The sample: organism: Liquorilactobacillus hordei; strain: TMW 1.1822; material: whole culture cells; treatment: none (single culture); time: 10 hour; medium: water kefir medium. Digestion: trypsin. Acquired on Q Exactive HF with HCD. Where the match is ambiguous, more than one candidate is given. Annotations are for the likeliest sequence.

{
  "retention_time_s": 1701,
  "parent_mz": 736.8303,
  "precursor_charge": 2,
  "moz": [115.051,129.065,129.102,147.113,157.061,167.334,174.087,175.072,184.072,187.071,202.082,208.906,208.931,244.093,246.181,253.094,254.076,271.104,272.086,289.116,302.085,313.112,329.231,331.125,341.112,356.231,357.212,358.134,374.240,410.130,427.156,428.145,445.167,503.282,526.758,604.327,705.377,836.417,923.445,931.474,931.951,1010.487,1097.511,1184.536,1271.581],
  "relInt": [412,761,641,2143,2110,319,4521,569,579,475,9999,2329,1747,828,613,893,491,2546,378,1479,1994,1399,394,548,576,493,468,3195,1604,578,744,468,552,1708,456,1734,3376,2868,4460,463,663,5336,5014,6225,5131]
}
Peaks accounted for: y1 at 147.113, y2 at 246.181, y3 at 374.240, y4 at 503.282, y5 at 604.327, y6 at 705.377, y7 at 836.417, y8 at 923.445, y9 at 1010.487, y10 at 1097.511, y11 at 1184.536, y12 at 1271.581, b2 at 202.082, b3 at 289.116, y1-H2O at 129.102, y3-H2O at 356.231, y3-NH3 at 357.212, b2-H2O at 184.072, b3-H2O at 271.104, b3-NH3 at 272.086, b4-H2O at 358.134, b5-H2O at 445.167, a2 at 174.087, internal SS-H2O at 157.061, internal SS at 175.072
ID: NSSSSSSMTTEQVK
Confidence: almost certain, 99%
PTMs: none
Elemental formula: C56H97N17O27S
Calculated monoisotopic mass: 1471.6461 Da
Precursor mass error: -0.0 ppm
Backbone bonds with an ion: 12 of 13
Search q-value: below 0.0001
Species: Liquorilactobacillus hordei
Neutral mass: 1471.646 Da
Residues whose order the peaks leave open: N1-S2